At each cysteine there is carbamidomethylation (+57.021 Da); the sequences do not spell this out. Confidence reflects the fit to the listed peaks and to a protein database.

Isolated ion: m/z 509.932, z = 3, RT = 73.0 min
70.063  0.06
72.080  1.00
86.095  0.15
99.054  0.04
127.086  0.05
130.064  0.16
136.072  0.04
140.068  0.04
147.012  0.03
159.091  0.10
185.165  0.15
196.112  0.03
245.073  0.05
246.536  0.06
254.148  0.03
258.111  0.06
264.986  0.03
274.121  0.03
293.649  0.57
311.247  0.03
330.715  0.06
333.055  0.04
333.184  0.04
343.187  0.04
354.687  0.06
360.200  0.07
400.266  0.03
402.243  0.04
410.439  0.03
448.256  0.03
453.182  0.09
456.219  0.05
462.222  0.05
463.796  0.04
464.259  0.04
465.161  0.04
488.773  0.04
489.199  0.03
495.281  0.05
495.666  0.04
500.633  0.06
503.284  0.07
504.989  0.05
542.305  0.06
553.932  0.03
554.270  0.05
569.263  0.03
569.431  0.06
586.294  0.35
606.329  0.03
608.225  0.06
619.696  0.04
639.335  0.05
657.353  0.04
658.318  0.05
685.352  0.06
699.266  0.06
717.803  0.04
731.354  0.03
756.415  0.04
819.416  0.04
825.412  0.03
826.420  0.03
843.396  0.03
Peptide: VLLDEWSVPEANR
Probability: 90%
Could also be: nothing close
PTMs: none; Elemental formula: C68H106N18O22; Calculated monoisotopic mass: 1526.7729 Da; Bond coverage: 4 of 12; Observed mass: 1526.774 Da; Residues whose order the peaks leave open: V1-L2, L3-S7, P9-E10, A11-R13
Annotation:
* 72.080 = imm V
* 293.649 = y5++
* 586.294 = y5+
* 185.165 = a2+
* 86.095 = imm L/I
* 159.091 = imm W
* 360.200 = y3+
* 685.352 = y6+
* 70.063 = imm P
* 658.318 = y11++
* 343.187 = y6++
* 569.263 = y5-NH3+
* 826.420 = b7-H2O+ isotope
* 825.412 = b7-H2O+
* 274.121 = int(WS)

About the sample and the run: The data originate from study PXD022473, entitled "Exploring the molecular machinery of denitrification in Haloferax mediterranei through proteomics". The sample analysed here came from Haloferax mediterranei ATCC 33500. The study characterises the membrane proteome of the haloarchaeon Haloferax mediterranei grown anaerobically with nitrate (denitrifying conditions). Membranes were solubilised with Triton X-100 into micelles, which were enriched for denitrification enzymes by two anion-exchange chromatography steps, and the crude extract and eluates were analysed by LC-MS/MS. Protein digestion was performed with trypsin. Tandem mass spectra were obtained by CID.